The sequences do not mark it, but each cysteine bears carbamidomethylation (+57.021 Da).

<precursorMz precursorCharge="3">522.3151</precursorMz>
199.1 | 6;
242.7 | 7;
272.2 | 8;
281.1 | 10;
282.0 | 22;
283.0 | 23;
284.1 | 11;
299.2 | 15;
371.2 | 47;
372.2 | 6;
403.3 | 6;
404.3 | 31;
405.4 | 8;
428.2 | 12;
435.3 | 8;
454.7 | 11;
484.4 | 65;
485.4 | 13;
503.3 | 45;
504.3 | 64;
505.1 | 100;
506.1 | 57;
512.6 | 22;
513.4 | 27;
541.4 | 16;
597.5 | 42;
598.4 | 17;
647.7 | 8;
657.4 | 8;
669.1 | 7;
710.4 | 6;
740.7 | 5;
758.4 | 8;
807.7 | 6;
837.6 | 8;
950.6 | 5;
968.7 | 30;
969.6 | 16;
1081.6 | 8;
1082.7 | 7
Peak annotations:
ion	m/z
y_2 +PR	272.2
y_3 +V	371.2
y_4 +I	484.4
y_4(2+)	242.7
y_5 +I	597.5
y_5(2+)	299.2
y_6 +I	710.4
y_7 +P	807.7
y_7(2+)	404.3
y_8(2+) +T	454.7
y_9(2+) +D	512.6
y_12(2+) +LSL	669.1
b_6	657.4
b_7 +T	758.4
b_8(2+) +P	428.2
b_9 +I	968.7
b_10 +I	1081.6
b_10(2+)	541.4
b_12(2+) +IV	647.7
b_8-H2O	837.6
b_9-H2O	950.6
y_3 isotope	372.2
y_4 isotope	485.4
y_5 isotope	598.4
b_9 isotope	969.6
b_10 isotope	1082.7
Peptide matches:
1. LDLSLDTPIIIVPR [99%]
Mass error: -0.1 ppm
Share of listed intensity explained: 52%
Backbone bonds with an ion: 9 of 13
Measured neutral mass: 1563.923 Da
Order not fixed by the main ion series: L1-D2, L3-L5, P13-R14

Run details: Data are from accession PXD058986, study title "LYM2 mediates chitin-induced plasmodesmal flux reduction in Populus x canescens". Organism(s): Populus tremula x Populus alba. Conditions of this sample: strain: INRA 717-1B4; material: leaf; extract: chitin bead affinity pull-down, SDS-PAGE gel slice in-gel tryptic digest. Protease for the digest: trypsin. Run on LTQ Orbitrap Velos. Fragments were measured at unit resolution, so match them within 0.5 m/z.